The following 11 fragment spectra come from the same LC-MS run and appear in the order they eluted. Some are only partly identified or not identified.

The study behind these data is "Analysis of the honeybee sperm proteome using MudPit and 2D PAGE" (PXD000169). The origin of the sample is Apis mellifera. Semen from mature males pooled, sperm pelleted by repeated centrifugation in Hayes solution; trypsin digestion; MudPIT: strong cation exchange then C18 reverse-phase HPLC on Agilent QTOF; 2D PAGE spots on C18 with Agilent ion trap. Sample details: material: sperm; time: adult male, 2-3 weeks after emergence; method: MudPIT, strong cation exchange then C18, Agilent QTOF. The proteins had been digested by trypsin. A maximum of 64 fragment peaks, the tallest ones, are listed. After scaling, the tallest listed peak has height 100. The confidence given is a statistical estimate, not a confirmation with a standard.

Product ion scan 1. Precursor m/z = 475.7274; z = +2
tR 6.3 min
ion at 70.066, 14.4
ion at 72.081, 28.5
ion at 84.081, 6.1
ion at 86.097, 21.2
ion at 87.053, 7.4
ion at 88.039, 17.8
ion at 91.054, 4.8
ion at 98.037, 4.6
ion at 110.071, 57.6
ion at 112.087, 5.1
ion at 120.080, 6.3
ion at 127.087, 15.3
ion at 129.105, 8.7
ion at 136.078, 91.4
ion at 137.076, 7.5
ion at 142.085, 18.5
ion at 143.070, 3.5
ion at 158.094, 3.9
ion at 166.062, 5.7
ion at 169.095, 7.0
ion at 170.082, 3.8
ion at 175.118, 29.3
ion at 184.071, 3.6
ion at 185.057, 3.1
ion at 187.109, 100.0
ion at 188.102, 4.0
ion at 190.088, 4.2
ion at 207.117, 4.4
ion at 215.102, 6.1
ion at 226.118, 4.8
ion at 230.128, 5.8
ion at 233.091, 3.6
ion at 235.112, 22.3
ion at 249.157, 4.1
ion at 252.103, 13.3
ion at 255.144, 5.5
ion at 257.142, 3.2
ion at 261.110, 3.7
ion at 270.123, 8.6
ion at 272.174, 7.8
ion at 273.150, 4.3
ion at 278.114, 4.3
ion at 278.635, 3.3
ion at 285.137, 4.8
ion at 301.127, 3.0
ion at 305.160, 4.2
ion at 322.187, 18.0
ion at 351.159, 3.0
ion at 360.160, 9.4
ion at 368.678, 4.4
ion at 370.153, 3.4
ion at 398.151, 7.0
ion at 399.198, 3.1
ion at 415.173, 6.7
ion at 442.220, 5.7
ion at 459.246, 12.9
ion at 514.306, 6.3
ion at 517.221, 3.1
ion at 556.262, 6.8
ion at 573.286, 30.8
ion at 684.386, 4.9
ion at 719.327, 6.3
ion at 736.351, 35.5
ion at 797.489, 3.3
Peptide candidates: {"DVYNHFR": "99%"}
Molecular formula: C43H59N13O12 | Matched intensity: 66% | Cleavages seen: 5 of 6 | Stretches of unproven order: D1-V2
Peak annotations: 72.081 imm V, 87.053 imm N, 88.039 a1, 110.071 imm H, 112.087 imm R-NH3, 120.080 imm F, 136.078 imm Y, 158.094 y1-NH3, 175.118 y1, 187.109 a2, 215.102 b2, 257.142 internal HF-CO, 278.114 internal YN, 278.635 y4-NH3++, 285.137 internal HF, 305.160 y2-NH3, 322.187 y2, 360.160 b3-H2O, 368.678 y5++, 415.173 internal YNH, 442.220 y3-NH3, 459.246 y3, 556.262 y4-NH3, 573.286 y4, 719.327 y5-NH3, 736.351 y5

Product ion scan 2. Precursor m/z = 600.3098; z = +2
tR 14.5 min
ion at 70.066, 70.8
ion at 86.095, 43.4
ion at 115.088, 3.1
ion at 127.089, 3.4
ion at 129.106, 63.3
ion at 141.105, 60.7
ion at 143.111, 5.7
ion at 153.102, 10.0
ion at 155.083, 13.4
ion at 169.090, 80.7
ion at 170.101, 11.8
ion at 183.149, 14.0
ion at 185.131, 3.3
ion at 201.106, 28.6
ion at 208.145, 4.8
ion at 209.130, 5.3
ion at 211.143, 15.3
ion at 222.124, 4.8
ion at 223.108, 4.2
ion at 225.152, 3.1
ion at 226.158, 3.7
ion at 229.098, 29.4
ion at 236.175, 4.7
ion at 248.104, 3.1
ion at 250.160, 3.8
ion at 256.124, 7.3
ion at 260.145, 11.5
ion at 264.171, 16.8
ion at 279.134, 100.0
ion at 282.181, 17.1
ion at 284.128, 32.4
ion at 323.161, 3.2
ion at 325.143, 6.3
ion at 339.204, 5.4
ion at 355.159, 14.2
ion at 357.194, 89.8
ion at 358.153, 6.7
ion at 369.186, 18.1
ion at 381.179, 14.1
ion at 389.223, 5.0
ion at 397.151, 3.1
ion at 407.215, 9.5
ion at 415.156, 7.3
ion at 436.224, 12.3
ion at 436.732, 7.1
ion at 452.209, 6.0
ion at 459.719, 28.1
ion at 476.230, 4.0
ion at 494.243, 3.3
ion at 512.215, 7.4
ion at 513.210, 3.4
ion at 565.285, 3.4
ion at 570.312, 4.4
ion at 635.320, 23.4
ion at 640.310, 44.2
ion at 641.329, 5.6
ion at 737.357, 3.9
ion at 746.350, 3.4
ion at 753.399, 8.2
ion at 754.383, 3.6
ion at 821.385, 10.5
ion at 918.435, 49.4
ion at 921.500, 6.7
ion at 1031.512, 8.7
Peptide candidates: {"APLPGEPMKPY": "99%"}
Molecular formula: C56H86N12O15S | Matched intensity: 77% | Cleavages seen: 6 of 10 | Stretches of unproven order: A1-P2, G5-E6, P7-M8, P10-Y11
Peak annotations: 70.066 imm P, 86.095 imm L/I, 127.089 internal PG-CO, 141.105 a2, 155.083 internal PG, 169.090 b2, 183.149 internal PL-CO, 201.106 internal PM-CO, 211.143 internal PL, 226.158 internal KP, 229.098 internal PM, 260.145 internal MK, 264.171 b3-H2O, 279.134 y2, 282.181 b3, 284.128 internal PGE, 357.194 internal PMK, 381.179 internal PGEP, 407.215 y3, 415.156 internal GEPM, 459.719 y8++, 512.215 internal PGEPM, 513.210 internal PGEPM isotope, 565.285 b6, 635.320 y5, 640.310 internal PGEPMK, 746.350 y6-H2O, 821.385 y7, 918.435 y8, 921.500 b9, 1031.512 y9

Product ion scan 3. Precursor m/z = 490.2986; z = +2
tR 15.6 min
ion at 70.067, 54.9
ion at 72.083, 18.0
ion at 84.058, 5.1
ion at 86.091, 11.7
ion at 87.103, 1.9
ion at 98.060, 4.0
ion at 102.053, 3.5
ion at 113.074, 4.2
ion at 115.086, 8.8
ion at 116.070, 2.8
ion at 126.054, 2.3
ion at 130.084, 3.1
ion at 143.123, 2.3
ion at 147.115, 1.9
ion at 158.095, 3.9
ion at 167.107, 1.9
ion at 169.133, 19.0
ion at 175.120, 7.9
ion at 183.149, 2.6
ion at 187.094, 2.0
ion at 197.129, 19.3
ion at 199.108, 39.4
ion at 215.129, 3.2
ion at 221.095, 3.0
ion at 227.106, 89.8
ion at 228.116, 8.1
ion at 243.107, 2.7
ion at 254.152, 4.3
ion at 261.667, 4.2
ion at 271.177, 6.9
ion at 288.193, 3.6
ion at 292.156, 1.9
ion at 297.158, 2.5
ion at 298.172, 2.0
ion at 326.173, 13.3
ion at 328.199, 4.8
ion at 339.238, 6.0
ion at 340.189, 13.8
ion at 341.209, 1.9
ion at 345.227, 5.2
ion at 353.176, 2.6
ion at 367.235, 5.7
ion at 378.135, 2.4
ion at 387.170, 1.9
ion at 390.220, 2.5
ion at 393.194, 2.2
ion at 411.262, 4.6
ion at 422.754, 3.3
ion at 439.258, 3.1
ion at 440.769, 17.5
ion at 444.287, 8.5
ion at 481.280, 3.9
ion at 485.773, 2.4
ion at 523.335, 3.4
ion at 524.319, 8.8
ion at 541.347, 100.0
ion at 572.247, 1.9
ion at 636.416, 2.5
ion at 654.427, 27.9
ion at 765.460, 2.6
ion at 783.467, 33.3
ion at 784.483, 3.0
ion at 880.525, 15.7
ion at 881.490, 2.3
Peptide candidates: {"VPEIPVGIR": "99%"}
Molecular formula: C45H78N12O12 | Matched intensity: 81% | Cleavages seen: 7 of 8 | Stretches of unproven order: G7-I8
Peak annotations: 70.067 imm P, 72.083 imm V, 102.053 imm E, 158.095 y1-NH3, 169.133 a2, 175.120 y1, 197.129 b2, 199.108 internal PE-CO, 227.106 internal PE, 254.152 internal PVG, 271.177 y5++, 298.172 a3, 326.173 b3, 328.199 y3-NH3, 340.189 internal PEI, 345.227 y3, 367.235 internal IPVG, 411.262 a4, 439.258 b4, 440.769 y8++, 444.287 y4, 524.319 y5-NH3, 541.347 y5, 654.427 y6, 765.460 y7-H2O, 783.467 y7, 784.483 y7 isotope, 880.525 y8

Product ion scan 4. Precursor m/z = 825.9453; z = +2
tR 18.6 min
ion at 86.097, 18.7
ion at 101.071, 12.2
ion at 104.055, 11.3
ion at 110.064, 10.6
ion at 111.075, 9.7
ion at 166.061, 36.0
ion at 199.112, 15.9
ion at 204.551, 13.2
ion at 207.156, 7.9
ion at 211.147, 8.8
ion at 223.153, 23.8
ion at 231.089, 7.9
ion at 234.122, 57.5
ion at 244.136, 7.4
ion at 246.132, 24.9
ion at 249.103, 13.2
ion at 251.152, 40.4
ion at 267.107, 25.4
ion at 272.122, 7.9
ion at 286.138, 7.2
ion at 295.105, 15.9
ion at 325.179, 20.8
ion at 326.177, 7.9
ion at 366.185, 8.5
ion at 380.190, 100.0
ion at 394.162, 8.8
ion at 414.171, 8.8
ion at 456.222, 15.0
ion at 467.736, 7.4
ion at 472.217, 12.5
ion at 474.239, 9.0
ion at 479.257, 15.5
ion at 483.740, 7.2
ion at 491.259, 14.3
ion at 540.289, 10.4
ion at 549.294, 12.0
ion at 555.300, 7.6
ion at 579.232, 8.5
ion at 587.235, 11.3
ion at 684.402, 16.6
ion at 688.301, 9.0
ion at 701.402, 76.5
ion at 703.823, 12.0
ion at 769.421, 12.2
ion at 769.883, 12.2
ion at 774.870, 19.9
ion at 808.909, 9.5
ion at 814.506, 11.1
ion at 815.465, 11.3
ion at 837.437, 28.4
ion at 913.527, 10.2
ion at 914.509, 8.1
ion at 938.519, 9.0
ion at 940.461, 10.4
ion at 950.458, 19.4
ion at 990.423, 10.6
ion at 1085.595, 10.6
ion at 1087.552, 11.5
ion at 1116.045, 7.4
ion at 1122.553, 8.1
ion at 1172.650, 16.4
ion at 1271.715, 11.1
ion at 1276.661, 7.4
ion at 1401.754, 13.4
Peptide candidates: {"IHEVSGDVIPINMVK": "99%"}
Molecular formula: C73H123N19O22S | Matched intensity: 51% | Cleavages seen: 9 of 14 | Stretches of unproven order: G6-D7, P10-I11, N12-K15
Peak annotations: 86.097 imm L/I, 104.055 imm M, 211.147 internal IP, 223.153 a2, 249.103 internal HE-H2O, 251.152 b2, 267.107 internal HE, 272.122 internal GDV, 380.190 b3, 456.222 internal PINM, 474.239 y4-NH3, 479.257 b4, 491.259 y4, 555.300 internal PINMV, 684.402 y6-NH3, 701.402 y6, 769.421 y14++, 814.506 y7, 837.437 b8, 913.527 y8, 950.458 b9, 1085.595 y10, 1172.650 y11, 1271.715 y12

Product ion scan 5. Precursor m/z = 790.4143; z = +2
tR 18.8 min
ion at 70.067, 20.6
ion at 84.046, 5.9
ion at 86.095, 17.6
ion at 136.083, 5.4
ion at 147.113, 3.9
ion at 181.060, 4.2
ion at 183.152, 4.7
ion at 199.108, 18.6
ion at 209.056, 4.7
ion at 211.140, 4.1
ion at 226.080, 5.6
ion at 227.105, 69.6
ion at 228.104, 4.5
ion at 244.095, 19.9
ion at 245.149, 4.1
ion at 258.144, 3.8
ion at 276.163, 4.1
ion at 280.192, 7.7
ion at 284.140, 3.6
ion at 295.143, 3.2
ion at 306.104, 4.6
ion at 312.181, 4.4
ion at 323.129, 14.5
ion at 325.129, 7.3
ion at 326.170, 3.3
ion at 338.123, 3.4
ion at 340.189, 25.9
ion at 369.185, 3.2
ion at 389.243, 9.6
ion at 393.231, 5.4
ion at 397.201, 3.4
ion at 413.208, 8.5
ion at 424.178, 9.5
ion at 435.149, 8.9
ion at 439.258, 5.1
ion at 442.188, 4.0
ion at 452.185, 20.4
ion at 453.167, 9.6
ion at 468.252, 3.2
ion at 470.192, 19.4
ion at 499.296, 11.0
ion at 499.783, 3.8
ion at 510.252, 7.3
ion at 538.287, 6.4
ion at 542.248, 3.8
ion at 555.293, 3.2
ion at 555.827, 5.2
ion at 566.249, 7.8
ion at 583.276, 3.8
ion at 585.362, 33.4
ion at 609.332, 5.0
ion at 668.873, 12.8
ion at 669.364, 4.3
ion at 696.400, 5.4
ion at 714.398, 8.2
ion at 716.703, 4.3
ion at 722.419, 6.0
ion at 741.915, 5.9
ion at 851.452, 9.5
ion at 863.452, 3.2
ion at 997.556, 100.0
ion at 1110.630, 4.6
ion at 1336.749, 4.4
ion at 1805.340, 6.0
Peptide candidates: {"ENPELPSVEPVLEK": "99%"}
Molecular formula: C70H114N16O25 | Matched intensity: 77% | Cleavages seen: 8 of 13 | Stretches of unproven order: E1-N2, P3-E4, P6-V8, P10-V11
Peak annotations: 70.067 imm P, 84.046 imm E-H2O, 86.095 imm L/I, 147.113 y1, 199.108 internal PE-CO, 226.080 b2-H2O, 227.105 internal PE, 228.104 internal PE isotope, 244.095 b2, 258.144 y2-H2O, 276.163 y2, 323.129 b3-H2O, 326.170 internal VEP, 340.189 internal PEL, 389.243 y3, 413.208 internal PSVE, 439.258 internal EPVL, 452.185 b4-H2O, 453.167 b4-NH3, 470.192 b4, 499.296 y9++, 510.252 internal PSVEP, 555.827 y10++, 566.249 b5-NH3, 583.276 b5, 585.362 y5, 609.332 internal PSVEPV, 668.873 y12++, 669.364 y12++ isotope, 696.400 y6-H2O, 714.398 y6, 997.556 y9, 1110.630 y10, 1336.749 y12

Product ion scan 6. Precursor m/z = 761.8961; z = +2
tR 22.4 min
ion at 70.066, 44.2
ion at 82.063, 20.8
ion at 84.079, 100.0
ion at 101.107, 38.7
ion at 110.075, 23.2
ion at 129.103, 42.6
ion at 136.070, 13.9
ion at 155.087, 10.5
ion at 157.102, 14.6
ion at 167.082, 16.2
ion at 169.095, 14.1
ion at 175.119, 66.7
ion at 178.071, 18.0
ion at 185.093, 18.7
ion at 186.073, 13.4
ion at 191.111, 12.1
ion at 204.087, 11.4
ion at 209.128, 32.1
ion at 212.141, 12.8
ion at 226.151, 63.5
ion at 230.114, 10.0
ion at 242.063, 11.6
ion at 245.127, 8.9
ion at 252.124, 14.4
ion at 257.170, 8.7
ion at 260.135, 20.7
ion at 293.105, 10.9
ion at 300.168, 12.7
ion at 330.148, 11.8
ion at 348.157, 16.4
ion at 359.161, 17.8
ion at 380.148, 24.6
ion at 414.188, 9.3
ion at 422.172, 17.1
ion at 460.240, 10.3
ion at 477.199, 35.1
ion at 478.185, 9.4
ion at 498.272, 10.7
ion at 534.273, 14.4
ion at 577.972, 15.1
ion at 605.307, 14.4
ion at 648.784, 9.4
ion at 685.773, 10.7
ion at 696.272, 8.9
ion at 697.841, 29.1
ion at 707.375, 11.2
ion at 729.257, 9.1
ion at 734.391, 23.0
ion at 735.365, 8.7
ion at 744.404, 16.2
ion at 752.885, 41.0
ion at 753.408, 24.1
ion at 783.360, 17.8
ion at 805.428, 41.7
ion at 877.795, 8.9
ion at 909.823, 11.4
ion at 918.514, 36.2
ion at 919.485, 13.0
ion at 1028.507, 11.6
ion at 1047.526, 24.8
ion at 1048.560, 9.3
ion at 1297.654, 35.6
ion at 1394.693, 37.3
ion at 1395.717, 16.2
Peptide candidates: {"KPSYEIASLMLDR": "99%"}
Molecular formula: C67H111N17O21S | Matched intensity: 56% | Cleavages seen: 7 of 12 | Stretches of unproven order: S3-E5, S8-L9, M10-D12
Peak annotations: 70.066 imm P, 84.079 imm K-NH3, 101.107 a1, 167.082 internal PS-H2O, 175.119 y1, 185.093 internal PS, 209.128 b2-NH3, 226.151 b2, 330.148 internal PSY-H2O, 348.157 internal PSY, 380.148 internal SYE, 477.199 internal PSYE, 534.273 y4, 605.307 b5, 697.841 y12++, 734.391 y6, 752.885 precursor-H2O++, 805.428 y7, 918.514 y8, 1297.654 y11, 1394.693 y12, 1395.717 y12 isotope

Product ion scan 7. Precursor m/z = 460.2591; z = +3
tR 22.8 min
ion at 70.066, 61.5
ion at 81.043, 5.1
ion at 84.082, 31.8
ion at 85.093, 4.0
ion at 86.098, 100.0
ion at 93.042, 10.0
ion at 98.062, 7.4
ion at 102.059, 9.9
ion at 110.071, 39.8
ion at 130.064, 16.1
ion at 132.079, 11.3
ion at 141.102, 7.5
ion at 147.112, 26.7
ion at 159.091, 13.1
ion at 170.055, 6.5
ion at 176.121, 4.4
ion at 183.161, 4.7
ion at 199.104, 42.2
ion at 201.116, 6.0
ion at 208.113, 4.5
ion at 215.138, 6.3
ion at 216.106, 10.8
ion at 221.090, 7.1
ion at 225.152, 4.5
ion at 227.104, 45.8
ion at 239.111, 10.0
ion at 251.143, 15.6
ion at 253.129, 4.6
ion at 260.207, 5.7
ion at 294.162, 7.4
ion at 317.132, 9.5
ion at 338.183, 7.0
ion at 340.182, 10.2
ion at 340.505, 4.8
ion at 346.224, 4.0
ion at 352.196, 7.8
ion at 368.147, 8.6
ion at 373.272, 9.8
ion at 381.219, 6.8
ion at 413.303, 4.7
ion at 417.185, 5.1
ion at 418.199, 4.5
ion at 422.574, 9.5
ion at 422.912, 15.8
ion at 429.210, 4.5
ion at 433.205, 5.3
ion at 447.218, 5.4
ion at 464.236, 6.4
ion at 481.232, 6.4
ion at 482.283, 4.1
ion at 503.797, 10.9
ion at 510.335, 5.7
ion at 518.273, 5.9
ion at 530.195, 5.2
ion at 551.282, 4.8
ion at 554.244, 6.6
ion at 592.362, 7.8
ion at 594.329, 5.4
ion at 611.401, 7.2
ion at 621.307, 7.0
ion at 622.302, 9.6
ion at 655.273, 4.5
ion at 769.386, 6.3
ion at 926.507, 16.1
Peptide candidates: {"LPEIWETHLLK": "85%", "another sequence or form": "15%"}
Molecular formula: C66H103N15O17 | Matched intensity: 45% | Cleavages seen: 6 of 10 | Stretches of unproven order: L1-E3, W5-E6
Peak annotations: 70.066 imm P, 84.082 imm K-NH3, 86.098 imm L/I, 110.071 imm H, 147.112 y1, 159.091 imm W, 340.182 b3, 352.196 internal THL, 373.272 y3, 429.210 internal EIW, 481.232 internal ETHL, 510.335 y4, 551.282 b9-H2O++, 611.401 y5, 926.507 y7

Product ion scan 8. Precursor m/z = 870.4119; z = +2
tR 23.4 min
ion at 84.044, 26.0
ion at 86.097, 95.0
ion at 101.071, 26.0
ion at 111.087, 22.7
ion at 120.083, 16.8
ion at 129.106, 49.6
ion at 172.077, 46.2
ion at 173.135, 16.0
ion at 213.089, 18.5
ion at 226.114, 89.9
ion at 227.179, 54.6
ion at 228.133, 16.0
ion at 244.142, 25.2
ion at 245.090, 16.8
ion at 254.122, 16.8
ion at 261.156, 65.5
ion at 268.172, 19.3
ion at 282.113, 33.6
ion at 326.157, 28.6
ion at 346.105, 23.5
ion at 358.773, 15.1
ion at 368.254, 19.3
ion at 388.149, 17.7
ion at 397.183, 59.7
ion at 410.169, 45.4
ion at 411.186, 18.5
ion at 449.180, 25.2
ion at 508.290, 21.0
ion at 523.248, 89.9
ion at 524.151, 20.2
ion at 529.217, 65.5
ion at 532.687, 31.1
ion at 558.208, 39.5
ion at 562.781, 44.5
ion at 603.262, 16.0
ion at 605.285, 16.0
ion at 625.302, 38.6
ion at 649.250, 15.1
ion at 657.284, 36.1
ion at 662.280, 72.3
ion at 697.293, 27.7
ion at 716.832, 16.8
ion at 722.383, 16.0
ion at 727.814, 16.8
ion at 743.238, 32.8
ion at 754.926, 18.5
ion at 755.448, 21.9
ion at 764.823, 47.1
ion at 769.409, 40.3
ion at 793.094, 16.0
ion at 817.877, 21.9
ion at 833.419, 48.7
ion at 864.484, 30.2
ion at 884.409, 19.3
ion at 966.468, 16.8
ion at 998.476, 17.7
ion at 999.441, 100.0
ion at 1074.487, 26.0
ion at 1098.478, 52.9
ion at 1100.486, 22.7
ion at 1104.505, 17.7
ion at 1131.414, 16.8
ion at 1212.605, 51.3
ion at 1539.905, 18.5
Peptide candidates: {"DKNGNLVDDFVFDGGK": "90%"}
Molecular formula: C76H114N20O27 | Matched intensity: 36% | Cleavages seen: 7 of 15 | Stretches of unproven order: D1-N5, F10-V11, F12-D13, G14-K16
Peak annotations: 86.097 imm L/I, 120.083 imm F, 226.114 b2-H2O, 261.156 y3, 397.183 b4-H2O, 523.248 y5, 529.217 b5, 605.285 y6-NH3, 625.302 b6-NH3, 769.409 y7, 884.409 y8, 999.441 y9, 1098.478 y10, 1100.486 b10-H2O

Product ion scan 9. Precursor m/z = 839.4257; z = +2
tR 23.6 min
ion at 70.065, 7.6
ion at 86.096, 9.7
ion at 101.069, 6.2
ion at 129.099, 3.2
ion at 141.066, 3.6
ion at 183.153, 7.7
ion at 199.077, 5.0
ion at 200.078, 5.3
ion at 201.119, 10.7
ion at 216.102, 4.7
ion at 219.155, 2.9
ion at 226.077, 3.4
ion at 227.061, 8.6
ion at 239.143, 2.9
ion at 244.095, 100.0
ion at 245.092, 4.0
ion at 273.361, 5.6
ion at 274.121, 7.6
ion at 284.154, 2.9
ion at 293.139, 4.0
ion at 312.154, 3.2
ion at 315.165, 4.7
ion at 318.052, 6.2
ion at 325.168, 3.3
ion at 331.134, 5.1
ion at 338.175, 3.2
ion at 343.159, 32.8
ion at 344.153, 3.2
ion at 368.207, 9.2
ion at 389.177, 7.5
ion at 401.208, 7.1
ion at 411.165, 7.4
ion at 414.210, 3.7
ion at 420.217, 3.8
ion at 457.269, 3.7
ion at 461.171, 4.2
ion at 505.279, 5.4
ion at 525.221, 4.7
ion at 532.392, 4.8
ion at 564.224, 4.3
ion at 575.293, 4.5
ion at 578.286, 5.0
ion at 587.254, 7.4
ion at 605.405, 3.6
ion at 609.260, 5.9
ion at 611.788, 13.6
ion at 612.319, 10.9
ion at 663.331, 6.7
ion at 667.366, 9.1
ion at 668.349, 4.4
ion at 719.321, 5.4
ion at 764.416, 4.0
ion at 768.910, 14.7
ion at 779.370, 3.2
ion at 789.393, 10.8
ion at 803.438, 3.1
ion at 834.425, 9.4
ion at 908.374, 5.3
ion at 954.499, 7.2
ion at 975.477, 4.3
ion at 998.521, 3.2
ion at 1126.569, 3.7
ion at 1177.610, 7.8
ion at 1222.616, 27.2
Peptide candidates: {"DQVLPQYLSEWATK": "80%", "another sequence or form": "20%"}
Peak annotations: 70.065 imm P, 86.096 imm L/I, 101.069 imm Q, 129.099 y1-H2O, 201.119 internal LS, 216.102 a2, 226.077 b2-H2O, 227.061 b2-NH3, 244.095 b2, 315.165 a3, 343.159 b3, 389.177 internal PQY, 505.279 y4, 611.788 y10++, 663.331 b6-H2O, 668.349 y11++, 834.425 y7, 1222.616 y10

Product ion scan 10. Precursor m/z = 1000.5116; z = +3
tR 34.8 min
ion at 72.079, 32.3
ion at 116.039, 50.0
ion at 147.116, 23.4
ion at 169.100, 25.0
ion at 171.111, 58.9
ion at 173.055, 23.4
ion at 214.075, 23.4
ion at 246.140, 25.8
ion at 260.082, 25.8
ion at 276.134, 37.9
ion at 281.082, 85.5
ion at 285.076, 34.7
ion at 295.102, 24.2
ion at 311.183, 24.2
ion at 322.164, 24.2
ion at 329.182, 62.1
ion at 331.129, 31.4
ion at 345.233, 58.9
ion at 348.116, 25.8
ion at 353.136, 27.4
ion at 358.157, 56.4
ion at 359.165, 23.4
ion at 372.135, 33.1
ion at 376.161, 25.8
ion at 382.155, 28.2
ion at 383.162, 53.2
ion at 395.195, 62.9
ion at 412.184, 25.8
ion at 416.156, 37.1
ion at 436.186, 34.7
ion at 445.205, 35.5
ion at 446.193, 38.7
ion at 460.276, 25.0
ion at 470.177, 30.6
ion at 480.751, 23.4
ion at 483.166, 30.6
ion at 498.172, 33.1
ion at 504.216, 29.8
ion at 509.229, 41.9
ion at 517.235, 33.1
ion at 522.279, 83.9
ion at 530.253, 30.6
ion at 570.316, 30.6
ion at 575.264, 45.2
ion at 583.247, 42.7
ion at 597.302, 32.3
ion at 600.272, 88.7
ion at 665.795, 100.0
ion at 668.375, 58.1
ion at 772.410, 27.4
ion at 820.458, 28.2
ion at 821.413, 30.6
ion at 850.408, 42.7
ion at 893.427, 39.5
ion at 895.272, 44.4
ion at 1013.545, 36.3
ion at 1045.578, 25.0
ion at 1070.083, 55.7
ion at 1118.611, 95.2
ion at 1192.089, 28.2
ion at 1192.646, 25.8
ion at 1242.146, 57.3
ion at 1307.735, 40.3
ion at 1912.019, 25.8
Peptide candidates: {"SGDSVAVMINNFGALSQLEQGIVAHDVVK with an M+1 precursor": "50%", "SGDSVAVMINNFGALSQ[Deamidated]LEQGIVAHDVVK": "15%", "SGDSVAVMINN[Deamidated]FGALSQLEQGIVAHDVVK": "15%", "SGDSVAVMIN[Deamidated]NFGALSQLEQGIVAHDVVK": "5%", "another sequence or form": "15%"}
Peak annotations for the first candidate: 72.079 imm V, 147.116 y1, 260.082 b3, 446.193 b5, 460.276 y4, 517.235 b6, 668.375 y6, 1070.083 y20++, 1192.089 y22++, 1307.735 y12

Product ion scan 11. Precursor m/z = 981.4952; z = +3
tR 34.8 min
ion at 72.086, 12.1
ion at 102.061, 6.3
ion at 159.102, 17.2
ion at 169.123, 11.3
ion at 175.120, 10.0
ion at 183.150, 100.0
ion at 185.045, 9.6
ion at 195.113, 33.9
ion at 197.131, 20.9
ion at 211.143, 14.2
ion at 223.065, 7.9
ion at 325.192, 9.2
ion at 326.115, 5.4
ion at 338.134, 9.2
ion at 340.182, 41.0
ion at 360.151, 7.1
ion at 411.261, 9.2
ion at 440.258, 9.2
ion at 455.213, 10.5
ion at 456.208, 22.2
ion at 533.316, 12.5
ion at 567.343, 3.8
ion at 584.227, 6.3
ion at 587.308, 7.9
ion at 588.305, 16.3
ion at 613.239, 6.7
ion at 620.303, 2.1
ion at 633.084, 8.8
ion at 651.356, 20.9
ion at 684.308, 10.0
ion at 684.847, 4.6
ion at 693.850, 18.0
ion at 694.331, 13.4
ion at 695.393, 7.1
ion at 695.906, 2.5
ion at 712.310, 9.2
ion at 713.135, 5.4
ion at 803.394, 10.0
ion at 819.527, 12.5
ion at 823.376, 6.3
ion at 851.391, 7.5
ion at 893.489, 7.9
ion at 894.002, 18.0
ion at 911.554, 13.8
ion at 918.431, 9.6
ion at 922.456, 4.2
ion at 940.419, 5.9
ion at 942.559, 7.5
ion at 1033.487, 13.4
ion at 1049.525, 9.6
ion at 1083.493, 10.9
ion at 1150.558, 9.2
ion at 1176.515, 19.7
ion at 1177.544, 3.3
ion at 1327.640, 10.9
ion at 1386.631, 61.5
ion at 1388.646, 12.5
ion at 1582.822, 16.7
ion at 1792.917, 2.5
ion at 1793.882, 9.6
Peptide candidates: {"EQPEEVPIEVPLPVPLEEDIAWEER": "90%"}
Molecular formula: C133H204N30O45 | Matched intensity: 33% | Cleavages seen: 10 of 24 | Stretches of unproven order: E1-E5, P7-I8, E9-V10, P11-L12, P13-V14, P15-L16, I20-E24
Peak annotations: 175.120 y1, 338.134 b3-NH3, 340.182 internal PIE, 455.213 internal PEEV, 613.239 b5, 684.847 y11-H2O++, 693.850 y11++, 694.331 b6-H2O, 712.310 b6, 803.394 y6, 918.431 y7, 922.456 b8, 1033.487 b9-H2O, 1150.558 b10, 1176.515 y9, 1386.631 y11, 1582.822 y13, 1792.917 y15